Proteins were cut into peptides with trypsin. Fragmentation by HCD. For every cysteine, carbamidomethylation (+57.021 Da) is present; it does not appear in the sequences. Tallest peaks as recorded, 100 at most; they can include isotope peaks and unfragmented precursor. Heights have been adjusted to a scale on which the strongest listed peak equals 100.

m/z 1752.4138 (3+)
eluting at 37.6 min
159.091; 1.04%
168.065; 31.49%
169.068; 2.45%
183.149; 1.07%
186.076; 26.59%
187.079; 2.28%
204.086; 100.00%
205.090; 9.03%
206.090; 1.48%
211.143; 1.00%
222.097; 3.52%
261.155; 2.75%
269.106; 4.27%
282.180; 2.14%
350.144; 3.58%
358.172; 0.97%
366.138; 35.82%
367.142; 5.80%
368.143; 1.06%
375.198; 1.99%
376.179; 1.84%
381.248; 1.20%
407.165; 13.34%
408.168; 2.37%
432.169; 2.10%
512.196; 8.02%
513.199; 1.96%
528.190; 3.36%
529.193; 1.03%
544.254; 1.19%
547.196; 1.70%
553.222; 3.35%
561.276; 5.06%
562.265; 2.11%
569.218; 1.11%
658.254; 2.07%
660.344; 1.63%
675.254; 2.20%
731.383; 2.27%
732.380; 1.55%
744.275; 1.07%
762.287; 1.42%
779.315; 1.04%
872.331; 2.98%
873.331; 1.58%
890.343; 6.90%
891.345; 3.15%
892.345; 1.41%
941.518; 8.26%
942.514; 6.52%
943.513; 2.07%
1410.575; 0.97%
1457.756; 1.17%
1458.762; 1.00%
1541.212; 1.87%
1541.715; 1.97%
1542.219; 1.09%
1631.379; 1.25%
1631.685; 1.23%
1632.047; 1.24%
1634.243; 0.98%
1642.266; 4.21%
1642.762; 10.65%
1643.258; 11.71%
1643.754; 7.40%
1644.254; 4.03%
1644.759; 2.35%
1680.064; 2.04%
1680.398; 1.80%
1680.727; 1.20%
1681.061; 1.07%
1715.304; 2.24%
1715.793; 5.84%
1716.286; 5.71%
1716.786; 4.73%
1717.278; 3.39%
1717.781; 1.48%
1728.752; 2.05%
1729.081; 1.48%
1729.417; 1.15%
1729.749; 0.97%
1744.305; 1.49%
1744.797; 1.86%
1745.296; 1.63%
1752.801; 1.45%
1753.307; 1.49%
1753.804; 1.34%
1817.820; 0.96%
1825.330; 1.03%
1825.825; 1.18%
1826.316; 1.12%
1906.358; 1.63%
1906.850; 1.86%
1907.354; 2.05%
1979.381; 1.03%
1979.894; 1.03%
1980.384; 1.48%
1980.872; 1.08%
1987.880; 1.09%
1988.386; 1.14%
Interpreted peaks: none
Proposed peptide: no peptide assigned
Observed mass: 5254.220 Da